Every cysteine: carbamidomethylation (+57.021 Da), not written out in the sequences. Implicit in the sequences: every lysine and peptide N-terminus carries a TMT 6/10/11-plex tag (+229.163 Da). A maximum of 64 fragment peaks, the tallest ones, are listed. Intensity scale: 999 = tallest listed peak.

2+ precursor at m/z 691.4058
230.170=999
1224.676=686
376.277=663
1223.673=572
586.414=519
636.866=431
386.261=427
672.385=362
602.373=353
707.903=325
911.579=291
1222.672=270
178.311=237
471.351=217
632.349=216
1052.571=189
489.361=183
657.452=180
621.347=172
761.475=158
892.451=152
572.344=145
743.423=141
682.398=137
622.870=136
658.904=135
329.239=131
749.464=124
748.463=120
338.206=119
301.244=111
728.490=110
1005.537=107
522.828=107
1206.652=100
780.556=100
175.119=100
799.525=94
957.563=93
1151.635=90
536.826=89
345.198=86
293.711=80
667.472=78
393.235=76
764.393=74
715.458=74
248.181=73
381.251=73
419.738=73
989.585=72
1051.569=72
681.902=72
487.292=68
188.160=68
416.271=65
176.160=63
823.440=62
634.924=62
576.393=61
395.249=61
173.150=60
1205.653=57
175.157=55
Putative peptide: YLDGQSIK
Estimated confidence: 90%
Mods: only the fixed ones | Formula: C57[13C]8H106N12[15N]2O18 | Precursor error: -3.5 ppm | Explained intensity: 23% | Bond coverage: 5 of 7 | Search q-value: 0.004
Fragment ions: 230.170: whole tag | 376.277: y1 | 393.235: b1 | 471.351: y2-H2O | 489.361: y2 | 576.393: y3 | 621.347: b3 | 761.475: y5 | 989.585: y7
Probable co-eluting peptide: DSKPSVAEAAAPLK, charge 3, m/z 691.09; its peaks: 586.414: y3 | 657.452: y4 | 728.490: y5 | 799.525: y6

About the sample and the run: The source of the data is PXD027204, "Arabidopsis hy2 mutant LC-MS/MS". The material is from Arabidopsis thaliana. Sample details: strain: Col-4; material: seedlings; genotype: wild type; medium: half-strength Murashige and Skoog, 1% sucrose, agar; fraction: 5. The digesting enzyme was trypsin. For these measurements the instrument was Orbitrap Fusion Lumos and fragmentation was done by HCD.